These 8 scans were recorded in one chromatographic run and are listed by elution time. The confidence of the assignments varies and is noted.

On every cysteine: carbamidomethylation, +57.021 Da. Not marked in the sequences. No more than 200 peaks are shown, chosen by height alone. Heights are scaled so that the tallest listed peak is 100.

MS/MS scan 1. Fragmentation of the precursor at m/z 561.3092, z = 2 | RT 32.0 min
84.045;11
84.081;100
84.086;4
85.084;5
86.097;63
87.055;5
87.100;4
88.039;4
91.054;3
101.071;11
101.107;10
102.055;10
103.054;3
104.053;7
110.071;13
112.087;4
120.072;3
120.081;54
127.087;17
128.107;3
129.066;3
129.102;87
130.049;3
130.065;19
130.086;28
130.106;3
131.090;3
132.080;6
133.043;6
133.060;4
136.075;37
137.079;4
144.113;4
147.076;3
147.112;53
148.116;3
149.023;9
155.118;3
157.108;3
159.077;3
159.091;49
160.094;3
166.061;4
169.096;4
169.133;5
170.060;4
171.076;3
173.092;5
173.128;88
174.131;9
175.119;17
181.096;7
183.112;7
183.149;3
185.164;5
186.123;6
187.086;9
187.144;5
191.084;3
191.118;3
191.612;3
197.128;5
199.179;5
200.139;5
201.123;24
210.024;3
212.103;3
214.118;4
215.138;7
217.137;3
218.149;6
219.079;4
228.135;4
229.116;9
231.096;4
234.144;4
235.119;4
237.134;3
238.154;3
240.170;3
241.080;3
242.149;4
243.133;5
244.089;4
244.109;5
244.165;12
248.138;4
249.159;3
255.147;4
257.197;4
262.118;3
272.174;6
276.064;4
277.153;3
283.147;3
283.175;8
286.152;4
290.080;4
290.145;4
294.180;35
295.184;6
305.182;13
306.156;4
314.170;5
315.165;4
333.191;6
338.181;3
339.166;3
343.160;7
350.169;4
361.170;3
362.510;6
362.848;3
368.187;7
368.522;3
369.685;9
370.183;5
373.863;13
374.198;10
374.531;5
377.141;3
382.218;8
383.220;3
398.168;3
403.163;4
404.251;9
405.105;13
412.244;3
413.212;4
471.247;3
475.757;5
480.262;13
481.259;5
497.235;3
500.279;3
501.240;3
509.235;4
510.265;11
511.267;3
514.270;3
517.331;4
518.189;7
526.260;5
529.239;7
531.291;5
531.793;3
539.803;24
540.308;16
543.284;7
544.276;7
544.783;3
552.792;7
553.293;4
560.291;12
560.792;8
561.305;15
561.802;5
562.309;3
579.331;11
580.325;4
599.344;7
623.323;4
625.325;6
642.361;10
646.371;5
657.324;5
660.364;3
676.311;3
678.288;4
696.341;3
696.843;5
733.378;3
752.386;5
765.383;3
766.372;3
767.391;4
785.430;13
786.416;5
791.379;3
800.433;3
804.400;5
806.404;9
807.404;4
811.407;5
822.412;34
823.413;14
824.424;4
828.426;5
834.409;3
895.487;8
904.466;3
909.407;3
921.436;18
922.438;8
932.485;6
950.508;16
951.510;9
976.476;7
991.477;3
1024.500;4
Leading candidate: not identified

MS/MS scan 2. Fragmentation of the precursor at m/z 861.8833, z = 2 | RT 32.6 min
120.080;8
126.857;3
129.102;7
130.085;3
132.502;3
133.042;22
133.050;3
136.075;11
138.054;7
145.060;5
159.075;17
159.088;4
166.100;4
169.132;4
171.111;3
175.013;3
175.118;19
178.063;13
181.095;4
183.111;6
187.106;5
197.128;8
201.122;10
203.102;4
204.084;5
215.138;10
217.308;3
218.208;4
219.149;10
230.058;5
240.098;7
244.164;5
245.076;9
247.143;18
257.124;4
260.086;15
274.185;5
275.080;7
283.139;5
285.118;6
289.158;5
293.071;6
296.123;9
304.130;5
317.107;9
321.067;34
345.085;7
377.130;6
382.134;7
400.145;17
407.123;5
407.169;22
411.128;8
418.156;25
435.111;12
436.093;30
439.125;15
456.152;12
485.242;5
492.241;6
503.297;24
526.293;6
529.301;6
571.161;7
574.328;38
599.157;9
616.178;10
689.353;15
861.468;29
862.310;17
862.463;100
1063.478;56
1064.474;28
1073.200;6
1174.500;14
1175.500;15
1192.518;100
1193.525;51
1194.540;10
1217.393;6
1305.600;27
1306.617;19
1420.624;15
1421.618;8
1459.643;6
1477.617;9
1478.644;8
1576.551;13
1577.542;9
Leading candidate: TGSGDIEN(-17.03)YNDATQVR [very weak]; or TGSGDIENYN(-17.03)DATQVR [very weak]
Ion assignments, taking the likeliest candidate: {"175.12": "y1", "274.19": "y2", "503.30": "y4", "574.33": "y5", "689.35": "y6", "1063.48": "y9", "1192.52": "y10", "1305.60": "y11", "1420.62": "y12", "159.08": "b2", "418.16": "b5", "1174.50": "y10-H2O", "1175.50": "y10-NH3", "1459.64": "y13-H2O", "285.12": "b4-H2O", "400.15": "b5-H2O", "145.06": "internal-GS", "260.09": "internal-SGD", "317.11": "internal-GSGD", "136.08": "imm Y", "1064.47": "y9 M+1", "1193.53": "y10 M+1", "1421.62": "y12 M+1"}

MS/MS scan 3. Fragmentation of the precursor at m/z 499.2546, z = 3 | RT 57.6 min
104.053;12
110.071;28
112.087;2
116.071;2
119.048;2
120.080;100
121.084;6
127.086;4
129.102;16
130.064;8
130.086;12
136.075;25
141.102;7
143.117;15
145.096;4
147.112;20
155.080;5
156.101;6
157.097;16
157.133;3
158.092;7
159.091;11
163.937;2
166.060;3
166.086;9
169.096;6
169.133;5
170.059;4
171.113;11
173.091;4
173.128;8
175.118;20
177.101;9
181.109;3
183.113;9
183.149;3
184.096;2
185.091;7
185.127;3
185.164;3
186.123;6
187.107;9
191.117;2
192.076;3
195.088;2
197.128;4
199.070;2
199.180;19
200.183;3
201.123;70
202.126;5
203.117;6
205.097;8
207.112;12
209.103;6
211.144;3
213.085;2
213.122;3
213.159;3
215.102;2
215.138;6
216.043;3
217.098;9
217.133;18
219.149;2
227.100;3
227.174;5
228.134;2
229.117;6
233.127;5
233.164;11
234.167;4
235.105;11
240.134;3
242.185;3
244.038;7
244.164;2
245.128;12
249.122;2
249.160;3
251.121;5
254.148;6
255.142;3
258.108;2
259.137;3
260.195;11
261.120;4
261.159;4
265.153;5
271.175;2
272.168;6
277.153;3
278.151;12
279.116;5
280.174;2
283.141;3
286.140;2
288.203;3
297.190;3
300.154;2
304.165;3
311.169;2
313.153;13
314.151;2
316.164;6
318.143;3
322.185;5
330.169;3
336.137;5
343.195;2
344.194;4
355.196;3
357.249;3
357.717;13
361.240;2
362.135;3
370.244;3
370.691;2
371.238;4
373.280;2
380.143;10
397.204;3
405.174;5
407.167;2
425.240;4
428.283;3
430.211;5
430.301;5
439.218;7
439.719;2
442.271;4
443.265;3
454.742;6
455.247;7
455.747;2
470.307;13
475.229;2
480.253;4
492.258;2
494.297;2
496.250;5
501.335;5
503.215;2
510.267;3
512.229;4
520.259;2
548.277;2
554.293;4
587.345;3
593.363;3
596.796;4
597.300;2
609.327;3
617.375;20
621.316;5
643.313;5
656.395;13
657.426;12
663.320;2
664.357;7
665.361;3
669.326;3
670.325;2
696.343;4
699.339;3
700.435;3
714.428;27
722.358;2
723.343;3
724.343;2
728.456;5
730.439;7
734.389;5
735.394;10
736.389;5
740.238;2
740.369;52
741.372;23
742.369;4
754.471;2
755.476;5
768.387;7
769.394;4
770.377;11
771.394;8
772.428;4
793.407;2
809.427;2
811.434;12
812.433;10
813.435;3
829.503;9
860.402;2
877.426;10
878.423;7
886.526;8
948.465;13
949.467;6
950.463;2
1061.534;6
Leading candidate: VGFMLAHPYGFTR [very strong]
Ion assignments: {"175.12": "y1", "480.25": "y4", "643.31": "y5", "740.37": "y6", "370.69": "y6 2+", "877.43": "y7", "439.22": "y7 2+", "948.47": "y8", "1061.53": "y9", "596.80": "y10 2+", "157.10": "b2", "304.17": "b3", "158.09": "y1-NH3", "259.14": "y2-NH3", "203.12": "y3-H2O 2+", "313.15": "y5-H2O 2+", "722.36": "y6-H2O", "723.34": "y6-NH3", "860.40": "y7-NH3", "430.21": "y7-H2O 2+", "129.10": "a2", "318.14": "internal-PYG", "322.19": "internal-LAH", "336.14": "internal-GFM", "104.05": "imm M", "110.07": "imm H", "112.09": "imm R-NH3", "120.08": "imm F", "136.08": "imm Y", "121.08": "imm F M+1", "439.72": "y7 2+ M+1", "597.30": "y10 2+ M+1", "724.34": "y6-NH3 M+1", "741.37": "y6 M+1", "742.37": "y6 M+2", "878.42": "y7 M+1", "949.47": "y8 M+1", "950.46": "y8 M+2"}

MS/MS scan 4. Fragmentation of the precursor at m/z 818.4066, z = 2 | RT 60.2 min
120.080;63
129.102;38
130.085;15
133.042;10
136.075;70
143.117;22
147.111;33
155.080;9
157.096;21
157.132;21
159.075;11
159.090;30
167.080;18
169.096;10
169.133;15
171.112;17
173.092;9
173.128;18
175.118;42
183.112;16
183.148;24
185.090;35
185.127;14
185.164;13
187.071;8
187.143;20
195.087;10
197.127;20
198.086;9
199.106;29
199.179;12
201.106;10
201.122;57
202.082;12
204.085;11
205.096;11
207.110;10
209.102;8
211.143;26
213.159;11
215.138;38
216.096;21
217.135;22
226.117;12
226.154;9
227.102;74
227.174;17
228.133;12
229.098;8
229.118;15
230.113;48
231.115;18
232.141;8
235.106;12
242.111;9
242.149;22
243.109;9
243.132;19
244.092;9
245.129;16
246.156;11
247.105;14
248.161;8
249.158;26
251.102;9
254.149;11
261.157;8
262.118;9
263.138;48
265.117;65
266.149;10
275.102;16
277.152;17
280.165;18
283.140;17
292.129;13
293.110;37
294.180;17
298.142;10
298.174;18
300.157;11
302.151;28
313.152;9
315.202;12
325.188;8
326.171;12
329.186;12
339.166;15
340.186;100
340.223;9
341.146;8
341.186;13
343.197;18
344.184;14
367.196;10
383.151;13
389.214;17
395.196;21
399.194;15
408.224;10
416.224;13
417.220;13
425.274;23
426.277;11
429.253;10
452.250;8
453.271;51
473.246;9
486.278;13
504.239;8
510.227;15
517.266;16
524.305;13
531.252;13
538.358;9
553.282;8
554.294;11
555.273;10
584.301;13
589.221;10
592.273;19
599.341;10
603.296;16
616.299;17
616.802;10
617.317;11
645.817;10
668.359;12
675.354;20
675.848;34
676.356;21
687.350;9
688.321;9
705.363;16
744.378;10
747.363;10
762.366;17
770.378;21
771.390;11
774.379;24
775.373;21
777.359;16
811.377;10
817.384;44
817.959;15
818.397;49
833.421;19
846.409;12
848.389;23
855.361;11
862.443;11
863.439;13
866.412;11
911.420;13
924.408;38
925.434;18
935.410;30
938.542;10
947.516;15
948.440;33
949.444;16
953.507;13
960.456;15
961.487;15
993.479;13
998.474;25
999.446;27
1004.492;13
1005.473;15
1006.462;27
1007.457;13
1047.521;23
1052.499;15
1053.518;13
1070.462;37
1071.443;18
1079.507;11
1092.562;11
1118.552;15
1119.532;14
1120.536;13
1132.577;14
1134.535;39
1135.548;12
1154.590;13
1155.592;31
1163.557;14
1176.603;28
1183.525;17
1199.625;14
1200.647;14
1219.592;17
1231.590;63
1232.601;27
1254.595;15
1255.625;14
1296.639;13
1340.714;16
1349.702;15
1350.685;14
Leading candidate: IPELLASGMVDN(+0.98)M(+15.99)TK [weak]
Ion assignments: {"147.11": "y1", "248.16": "y2", "395.20": "y3", "510.23": "y4", "855.36": "y7", "1070.46": "y10", "1183.53": "y11", "592.27": "y11 2+", "1296.64": "y12", "211.14": "b2", "340.19": "b3", "453.27": "b4", "129.10": "y1-H2O", "130.09": "y1-NH3", "935.41": "y9-CH4SO", "1119.53": "y11-CH4SO", "183.15": "a2", "425.27": "a4", "818.40": "precursor 2+", "341.19": "b3 M+1", "426.28": "a4 M+1", "1120.54": "y11-CH4SO M+1"}

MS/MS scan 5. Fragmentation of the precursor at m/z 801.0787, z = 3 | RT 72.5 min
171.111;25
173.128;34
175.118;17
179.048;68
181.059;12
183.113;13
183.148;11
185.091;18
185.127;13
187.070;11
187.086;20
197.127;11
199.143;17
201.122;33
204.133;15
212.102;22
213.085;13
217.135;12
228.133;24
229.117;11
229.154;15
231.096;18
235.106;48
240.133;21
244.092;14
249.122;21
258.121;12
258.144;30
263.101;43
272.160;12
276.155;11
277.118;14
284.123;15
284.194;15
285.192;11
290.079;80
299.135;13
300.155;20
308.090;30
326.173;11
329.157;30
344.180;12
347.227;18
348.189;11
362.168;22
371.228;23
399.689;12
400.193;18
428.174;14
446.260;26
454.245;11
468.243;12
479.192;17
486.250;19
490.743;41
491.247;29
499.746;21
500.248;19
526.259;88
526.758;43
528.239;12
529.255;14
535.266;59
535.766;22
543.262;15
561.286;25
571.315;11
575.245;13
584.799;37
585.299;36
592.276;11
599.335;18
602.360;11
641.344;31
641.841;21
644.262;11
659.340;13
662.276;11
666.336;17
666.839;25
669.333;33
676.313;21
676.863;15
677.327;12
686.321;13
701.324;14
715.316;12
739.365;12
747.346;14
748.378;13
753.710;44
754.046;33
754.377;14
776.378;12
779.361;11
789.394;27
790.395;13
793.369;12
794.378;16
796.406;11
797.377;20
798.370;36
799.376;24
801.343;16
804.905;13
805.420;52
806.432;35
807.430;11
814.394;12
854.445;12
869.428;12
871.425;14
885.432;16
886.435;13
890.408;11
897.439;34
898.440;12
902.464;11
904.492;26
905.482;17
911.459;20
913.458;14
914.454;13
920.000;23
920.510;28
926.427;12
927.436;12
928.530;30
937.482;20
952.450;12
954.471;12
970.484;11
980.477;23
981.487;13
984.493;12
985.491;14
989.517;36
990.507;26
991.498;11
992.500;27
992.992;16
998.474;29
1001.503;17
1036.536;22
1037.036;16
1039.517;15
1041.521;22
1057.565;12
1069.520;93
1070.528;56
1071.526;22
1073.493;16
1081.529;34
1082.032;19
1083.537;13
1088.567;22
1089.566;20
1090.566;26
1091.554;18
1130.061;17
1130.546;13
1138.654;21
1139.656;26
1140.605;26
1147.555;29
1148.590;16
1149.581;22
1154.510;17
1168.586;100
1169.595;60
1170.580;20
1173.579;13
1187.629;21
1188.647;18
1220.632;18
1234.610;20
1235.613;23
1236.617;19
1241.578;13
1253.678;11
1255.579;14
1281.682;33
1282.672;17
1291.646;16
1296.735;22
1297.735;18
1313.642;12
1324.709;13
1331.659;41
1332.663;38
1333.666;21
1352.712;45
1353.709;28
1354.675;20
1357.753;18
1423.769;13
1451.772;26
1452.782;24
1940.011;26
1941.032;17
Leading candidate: AAWAQGYTGHGIVVSILDDGIEK selected as M+1 [strong]
Ion assignments: {"276.16": "y2", "446.26": "y4", "561.29": "y5", "676.31": "y6", "789.39": "y7", "902.46": "y8", "989.52": "y9", "1088.57": "y10", "1187.63": "y11", "1357.75": "y13", "1036.54": "y20 2+", "329.16": "b3", "400.19": "b4", "258.14": "y2-H2O", "371.23": "y3-H2O", "486.25": "y9-H2O 2+", "992.50": "y19-NH3 2+", "854.45": "b17-NH3 2+", "911.46": "b18-H2O 2+", "790.40": "y7 M+1", "1037.04": "y20 2+ M+1", "1089.57": "y10 M+1", "1090.57": "y10 M+2"}

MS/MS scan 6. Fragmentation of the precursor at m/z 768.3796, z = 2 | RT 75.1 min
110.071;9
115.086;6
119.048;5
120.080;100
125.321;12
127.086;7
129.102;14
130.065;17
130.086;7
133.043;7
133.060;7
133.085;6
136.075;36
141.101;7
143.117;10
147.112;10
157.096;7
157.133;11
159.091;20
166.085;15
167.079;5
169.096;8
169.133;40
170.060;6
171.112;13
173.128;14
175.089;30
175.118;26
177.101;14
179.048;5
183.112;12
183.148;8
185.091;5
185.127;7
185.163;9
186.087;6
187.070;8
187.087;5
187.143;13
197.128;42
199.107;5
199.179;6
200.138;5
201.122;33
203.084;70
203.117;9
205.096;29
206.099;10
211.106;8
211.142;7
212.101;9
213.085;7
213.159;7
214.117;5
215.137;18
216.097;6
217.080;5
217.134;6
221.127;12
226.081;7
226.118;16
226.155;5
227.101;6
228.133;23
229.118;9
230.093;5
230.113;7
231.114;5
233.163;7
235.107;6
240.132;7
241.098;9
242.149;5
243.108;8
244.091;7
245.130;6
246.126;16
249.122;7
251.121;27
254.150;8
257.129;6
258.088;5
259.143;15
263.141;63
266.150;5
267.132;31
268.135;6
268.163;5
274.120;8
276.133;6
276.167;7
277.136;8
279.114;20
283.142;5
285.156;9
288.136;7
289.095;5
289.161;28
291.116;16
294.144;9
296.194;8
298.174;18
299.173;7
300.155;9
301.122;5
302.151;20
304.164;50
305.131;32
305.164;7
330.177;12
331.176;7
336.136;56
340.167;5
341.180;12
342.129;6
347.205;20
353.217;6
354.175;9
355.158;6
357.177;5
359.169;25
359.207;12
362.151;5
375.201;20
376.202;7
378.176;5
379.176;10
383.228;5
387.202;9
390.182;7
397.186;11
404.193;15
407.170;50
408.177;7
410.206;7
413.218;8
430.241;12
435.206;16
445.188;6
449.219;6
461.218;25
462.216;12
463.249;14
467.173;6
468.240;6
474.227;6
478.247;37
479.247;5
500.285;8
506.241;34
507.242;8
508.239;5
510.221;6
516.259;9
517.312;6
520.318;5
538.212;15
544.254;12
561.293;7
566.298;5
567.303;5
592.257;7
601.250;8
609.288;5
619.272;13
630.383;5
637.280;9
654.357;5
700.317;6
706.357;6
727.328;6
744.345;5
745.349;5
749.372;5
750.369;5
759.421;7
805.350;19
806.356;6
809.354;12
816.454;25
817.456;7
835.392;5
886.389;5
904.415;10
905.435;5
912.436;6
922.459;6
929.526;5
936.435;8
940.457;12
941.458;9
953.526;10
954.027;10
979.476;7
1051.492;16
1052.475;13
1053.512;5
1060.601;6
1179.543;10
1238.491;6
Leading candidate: GGLGSIFVWASGN(+0.98)GGR [strong]
Ion assignments: {"175.12": "y1", "289.16": "y3", "404.19": "y4", "461.22": "y5", "619.27": "y7", "805.35": "y8", "904.42": "y9", "1051.49": "y10", "228.13": "b3", "285.16": "b4", "354.18": "b5-H2O", "200.14": "a3", "120.08": "imm F", "159.09": "imm W", "462.22": "y5 M+1", "806.36": "y8 M+1"}

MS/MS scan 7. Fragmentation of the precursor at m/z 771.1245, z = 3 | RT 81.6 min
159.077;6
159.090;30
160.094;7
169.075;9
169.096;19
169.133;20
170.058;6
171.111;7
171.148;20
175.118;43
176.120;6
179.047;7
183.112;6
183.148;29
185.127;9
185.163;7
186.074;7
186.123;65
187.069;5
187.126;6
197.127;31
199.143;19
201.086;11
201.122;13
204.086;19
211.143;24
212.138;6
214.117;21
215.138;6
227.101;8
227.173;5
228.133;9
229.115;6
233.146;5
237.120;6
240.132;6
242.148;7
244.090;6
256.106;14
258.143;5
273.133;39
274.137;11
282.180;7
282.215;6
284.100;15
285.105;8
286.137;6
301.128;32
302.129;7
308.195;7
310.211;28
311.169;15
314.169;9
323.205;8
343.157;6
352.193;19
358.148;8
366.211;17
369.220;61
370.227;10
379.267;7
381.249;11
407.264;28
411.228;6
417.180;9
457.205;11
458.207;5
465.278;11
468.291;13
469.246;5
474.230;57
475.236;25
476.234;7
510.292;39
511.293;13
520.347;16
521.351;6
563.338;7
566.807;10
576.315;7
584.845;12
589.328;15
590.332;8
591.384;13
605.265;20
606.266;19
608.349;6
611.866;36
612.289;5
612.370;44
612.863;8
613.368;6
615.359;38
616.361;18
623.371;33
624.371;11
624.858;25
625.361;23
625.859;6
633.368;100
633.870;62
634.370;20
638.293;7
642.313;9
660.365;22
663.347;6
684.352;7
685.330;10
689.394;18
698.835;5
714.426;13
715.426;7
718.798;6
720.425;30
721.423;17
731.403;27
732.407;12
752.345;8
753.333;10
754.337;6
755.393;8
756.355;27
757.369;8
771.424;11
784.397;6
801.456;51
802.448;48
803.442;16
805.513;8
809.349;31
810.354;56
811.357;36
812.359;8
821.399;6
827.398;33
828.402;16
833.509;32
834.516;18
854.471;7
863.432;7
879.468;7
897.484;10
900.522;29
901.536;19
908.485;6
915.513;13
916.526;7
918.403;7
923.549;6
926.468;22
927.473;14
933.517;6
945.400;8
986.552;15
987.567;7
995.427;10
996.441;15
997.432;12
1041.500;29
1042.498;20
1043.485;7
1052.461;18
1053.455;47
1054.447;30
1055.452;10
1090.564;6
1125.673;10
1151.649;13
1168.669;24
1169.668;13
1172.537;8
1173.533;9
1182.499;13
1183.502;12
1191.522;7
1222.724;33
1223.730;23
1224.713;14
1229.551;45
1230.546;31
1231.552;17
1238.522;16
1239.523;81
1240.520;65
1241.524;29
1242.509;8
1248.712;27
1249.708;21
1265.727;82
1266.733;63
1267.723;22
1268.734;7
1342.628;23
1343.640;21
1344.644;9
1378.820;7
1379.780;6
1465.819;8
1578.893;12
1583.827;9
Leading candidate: NVPLPVIAELPPK(+43.01)VSVFVPPR [strong]
Ion assignments: {"175.12": "y1", "369.22": "y3", "468.29": "y4", "615.36": "y5", "714.43": "y6", "801.46": "y7", "900.52": "y8", "1168.67": "y10", "584.85": "y10 2+", "1265.73": "y11", "633.37": "y11 2+", "1378.82": "y12", "1578.89": "y14", "214.12": "b2", "311.17": "b3", "352.19": "y3-NH3", "1151.65": "y10-NH3", "1248.71": "y11-NH3", "624.86": "y11-NH3 2+", "915.51": "b9-H2O", "1125.67": "b11-H2O", "1222.72": "b12-H2O", "186.12": "a2", "308.20": "internal-PLP", "310.21": "internal-VPL", "314.17": "internal-IAE", "366.21": "internal-PPK(+43.01)", "381.25": "internal-PVIA", "407.26": "internal-VPLP", "465.28": "internal-PPK(+43.01)V", "510.29": "internal-PVIAE", "520.35": "internal-PLPVI", "591.38": "internal-PLPVIA", "623.37": "internal-PVIAEL", "176.12": "y1 M+1", "187.13": "a2 M+1", "370.23": "y3 M+1", "511.29": "internal-PVIAE M+1", "521.35": "internal-PLPVI M+1", "616.36": "y5 M+1", "624.37": "internal-PVIAEL M+1", "625.36": "y11-NH3 2+ M+1", "625.86": "y11-NH3 2+ M+2", "633.87": "y11 2+ M+1", "634.37": "y11 2+ M+2", "715.43": "y6 M+1", "1169.67": "y10 M+1", "1223.73": "b12-H2O M+1", "1249.71": "y11-NH3 M+1", "1266.73": "y11 M+1"}

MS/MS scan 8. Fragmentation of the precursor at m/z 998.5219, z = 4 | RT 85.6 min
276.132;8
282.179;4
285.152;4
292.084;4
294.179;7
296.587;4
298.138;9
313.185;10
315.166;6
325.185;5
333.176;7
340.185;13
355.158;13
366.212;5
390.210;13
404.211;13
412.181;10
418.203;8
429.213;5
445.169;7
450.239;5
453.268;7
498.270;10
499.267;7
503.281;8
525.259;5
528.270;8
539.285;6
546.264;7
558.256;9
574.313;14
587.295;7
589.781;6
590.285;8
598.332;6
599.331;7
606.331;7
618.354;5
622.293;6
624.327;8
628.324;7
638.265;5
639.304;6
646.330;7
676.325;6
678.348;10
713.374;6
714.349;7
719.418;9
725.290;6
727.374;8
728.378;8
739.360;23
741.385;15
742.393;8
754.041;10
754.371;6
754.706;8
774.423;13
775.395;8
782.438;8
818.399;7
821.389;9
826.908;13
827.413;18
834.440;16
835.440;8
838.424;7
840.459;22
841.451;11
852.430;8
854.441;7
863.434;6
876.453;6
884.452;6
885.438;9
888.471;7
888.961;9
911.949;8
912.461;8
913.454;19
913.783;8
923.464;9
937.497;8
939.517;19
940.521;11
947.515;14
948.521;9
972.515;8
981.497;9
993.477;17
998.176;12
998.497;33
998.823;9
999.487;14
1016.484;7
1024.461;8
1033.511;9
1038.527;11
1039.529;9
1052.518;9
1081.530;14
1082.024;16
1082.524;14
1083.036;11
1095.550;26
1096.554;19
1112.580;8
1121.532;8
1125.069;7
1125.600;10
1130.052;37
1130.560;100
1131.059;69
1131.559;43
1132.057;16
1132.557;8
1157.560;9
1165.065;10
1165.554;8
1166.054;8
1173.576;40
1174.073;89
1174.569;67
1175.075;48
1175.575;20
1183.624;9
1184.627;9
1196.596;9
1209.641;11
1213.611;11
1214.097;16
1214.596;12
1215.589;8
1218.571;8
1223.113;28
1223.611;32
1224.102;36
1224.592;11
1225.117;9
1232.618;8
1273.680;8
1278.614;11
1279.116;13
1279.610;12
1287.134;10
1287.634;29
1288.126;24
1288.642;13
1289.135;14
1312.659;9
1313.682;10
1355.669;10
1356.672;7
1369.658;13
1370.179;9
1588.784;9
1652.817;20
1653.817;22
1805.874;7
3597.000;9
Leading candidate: IAQWLEVVPEQGIVDLSFQLAPEAM(+15.99)LGTYTVAVAEGK selected as M+2 [strong]
Ion assignments: {"333.18": "y3", "404.21": "y4", "503.28": "y5", "574.31": "y6", "774.42": "y8", "937.50": "y9", "1038.53": "y10", "1095.55": "y11", "1355.67": "y13", "678.35": "y13 2+", "1652.82": "y16", "826.91": "y16 2+", "1214.10": "y23 2+", "313.19": "b3", "499.27": "b4", "741.39": "b6", "840.46": "b7", "939.52": "b8", "315.17": "y3-H2O", "539.29": "y11-H2O 2+", "818.40": "y16-NH3 2+", "742.39": "b6 M+1", "827.41": "y16 2+ M+1", "940.52": "b8 M+1", "1039.53": "y10 M+1", "1096.55": "y11 M+1", "1214.60": "y23 2+ M+1", "1356.67": "y13 M+1", "1653.82": "y16 M+1"}

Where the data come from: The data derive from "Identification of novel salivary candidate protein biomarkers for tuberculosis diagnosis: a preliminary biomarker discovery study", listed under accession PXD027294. The sample is from Homo sapiens. Sample details: material: saliva. For digestion, trypsin was used. Acquisition details: instrument Q Exactive, fragmentation HCD.